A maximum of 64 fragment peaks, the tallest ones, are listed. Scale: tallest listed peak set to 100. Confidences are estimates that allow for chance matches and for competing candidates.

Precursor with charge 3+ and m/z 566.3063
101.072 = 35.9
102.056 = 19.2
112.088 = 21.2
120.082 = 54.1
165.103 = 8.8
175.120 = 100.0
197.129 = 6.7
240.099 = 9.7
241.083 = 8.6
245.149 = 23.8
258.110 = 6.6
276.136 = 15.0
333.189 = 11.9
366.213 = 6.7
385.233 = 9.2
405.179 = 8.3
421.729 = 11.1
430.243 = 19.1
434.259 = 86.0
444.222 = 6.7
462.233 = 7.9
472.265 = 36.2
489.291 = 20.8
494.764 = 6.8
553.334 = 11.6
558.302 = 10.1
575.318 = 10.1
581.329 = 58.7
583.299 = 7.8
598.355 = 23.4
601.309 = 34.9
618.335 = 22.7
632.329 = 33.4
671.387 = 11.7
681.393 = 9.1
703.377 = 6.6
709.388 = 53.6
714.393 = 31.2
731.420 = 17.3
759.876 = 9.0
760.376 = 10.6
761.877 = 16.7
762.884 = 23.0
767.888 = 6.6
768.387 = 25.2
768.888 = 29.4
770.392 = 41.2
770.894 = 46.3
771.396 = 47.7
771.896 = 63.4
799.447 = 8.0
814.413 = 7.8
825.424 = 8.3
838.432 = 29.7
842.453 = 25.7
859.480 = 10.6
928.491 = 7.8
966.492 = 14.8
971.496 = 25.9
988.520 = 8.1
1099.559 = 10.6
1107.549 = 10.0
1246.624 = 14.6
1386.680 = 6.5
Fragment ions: y1 +R (175.120); y4 +SAR (489.291); y4++ (245.149); y5 +E (618.335); y6 +L (731.420); y6++ (366.213); y7 +Q (859.480); y7++ (430.243); y8 +E (988.520); y8++ (494.764); y10++ +FQ (632.329); b1 +[TMTpro]-E (434.259); b2 +F (581.329); b3 +Q (709.388); b4 +E (838.432); b5 +Q (966.492); y3-NH3 (385.233); y4-NH3 (472.265); y5-NH3 (601.309); y6-NH3 (714.393); y7-NH3 (842.453); y7-NH3++ (421.729); y8-NH3 (971.496); y9-NH3 (1099.559); y10-NH3 (1246.624); a2 (553.334); a3 (681.393); internal-QE-H2O (240.099); internal-QE (258.110); internal-FQ (276.136); internal-FQE (405.179); internal-ESAR (444.222); imm(Q) (101.072); imm(E) (102.056); imm(R-NH3) (112.088); imm(F) (120.082)
Proposed sequence: [TMTpro]-EFQEQLESARR - 0.99
Modified residues: a TMTpro tag on the N-terminus
Precursor mass error: +6.2 ppm
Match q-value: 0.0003
Organism: Mus musculus
Measured neutral mass: 1695.897 Da
Order taken from the database: S8-R10

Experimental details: The sample originates from Mus musculus. For digestion, trypsin was used. Measured on Q Exactive HF (HCD).